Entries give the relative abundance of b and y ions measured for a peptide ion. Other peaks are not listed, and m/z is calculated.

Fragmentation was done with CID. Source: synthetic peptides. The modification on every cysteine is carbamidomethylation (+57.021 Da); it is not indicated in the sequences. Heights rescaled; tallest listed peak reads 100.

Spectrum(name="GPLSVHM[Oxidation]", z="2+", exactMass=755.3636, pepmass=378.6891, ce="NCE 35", mz_values=np.array([155.081, 166.053, 268.166, 301.652, 303.112, 350.178, 355.198, 402.181, 454.266, 489.213, 591.325, 602.297]), intensity_values=np.array([34, 30, 30, 12, 14, 19, 12, 23, 5, 100, 12, 52]), label=["b2", "y1", "b3", "y5²⁺", "y2", "y6²⁺", "b4", "y3", "b5", "y4", "b6", "y5"])

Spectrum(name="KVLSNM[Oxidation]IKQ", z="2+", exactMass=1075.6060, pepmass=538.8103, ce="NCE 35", mz_values=np.array([228.171, 275.171, 341.255, 345.186, 388.255, 425.229, 428.287, 465.776, 474.763, 649.334, 689.365, 736.366, 802.449, 849.450, 930.544, 948.518]), intensity_values=np.array([11, 21, 15, 4, 6, 2, 4, 9, 15, 11, 13, 45, 98, 92, 100, 55]), label=["b2", "y2", "b3", "b6²⁺", "y3", "y7²⁺", "b4", "b8²⁺", "y8²⁺", "y5", "b6", "y6", "b7", "y7", "b8", "y8"])

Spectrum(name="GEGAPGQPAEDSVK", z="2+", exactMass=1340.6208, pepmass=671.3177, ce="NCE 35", mz_values=np.array([244.093, 315.130, 333.213, 448.240, 469.204, 514.256, 549.775, 577.283, 578.286, 597.263, 745.373, 873.431, 894.395, 930.453, 1009.422, 1027.505, 1195.523]), intensity_values=np.array([3, 11, 2, 2, 1, 100, 4, 1, 6, 12, 37, 2, 1, 4, 2, 74, 1]), label=["b3", "b4", "y3", "y4", "b6", "y10²⁺", "y11²⁺", "y5", "y12²⁺", "b7", "y7", "y8", "b10", "y9", "b11", "y10", "b13"])

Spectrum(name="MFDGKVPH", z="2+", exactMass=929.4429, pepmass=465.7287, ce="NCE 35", mz_values=np.array([156.077, 240.650, 253.130, 269.161, 279.116, 326.674, 352.198, 388.194, 394.143, 400.208, 451.165, 480.293, 537.314, 579.260, 652.341, 678.328, 775.381, 799.410]), intensity_values=np.array([12, 2, 25, 3, 25, 22, 10, 2, 14, 52, 8, 3, 30, 7, 100, 17, 12, 23]), label=["y1", "y4²⁺", "y2", "y5²⁺", "b2", "y6²⁺", "y3", "b7²⁺", "b3", "y7²⁺", "b4", "y4", "y5", "b5", "y6", "b6", "b7", "y7"])

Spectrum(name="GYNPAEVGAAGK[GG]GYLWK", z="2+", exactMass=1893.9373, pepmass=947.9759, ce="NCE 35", mz_values=np.array([333.192, 335.135, 432.188, 446.276, 503.225, 518.782, 609.340, 615.299, 632.267, 666.361, 696.867, 731.336, 732.386, 780.912, 781.884, 788.357, 837.934, 859.394, 874.923, 908.499, 919.465, 930.432, 965.520, 987.453, 1036.557, 1107.595, 1164.616, 1229.591, 1263.684, 1286.612, 1392.727, 1449.676, 1463.764, 1560.817, 1562.760, 1748.839]), intensity_values=np.array([8, 2, 1, 9, 2, 2, 6, 15, 12, 26, 4, 20, 9, 54, 76, 5, 9, 12, 4, 9, 3, 20, 41, 3, 33, 19, 100, 14, 44, 3, 12, 5, 3, 9, 10, 3]), label=["y2", "b3", "b4", "y3", "b5", "y8²⁺", "y4", "b12²⁺", "b6", "y5", "y12²⁺", "b7", "y13²⁺", "y14²⁺", "b15²⁺", "b8", "y15²⁺", "b9", "b16²⁺", "y6", "y16²⁺", "b10", "y7", "b11", "y8", "y9", "y10", "b12", "y11", "b13", "y12", "b14", "y13", "y14", "b15", "b16"])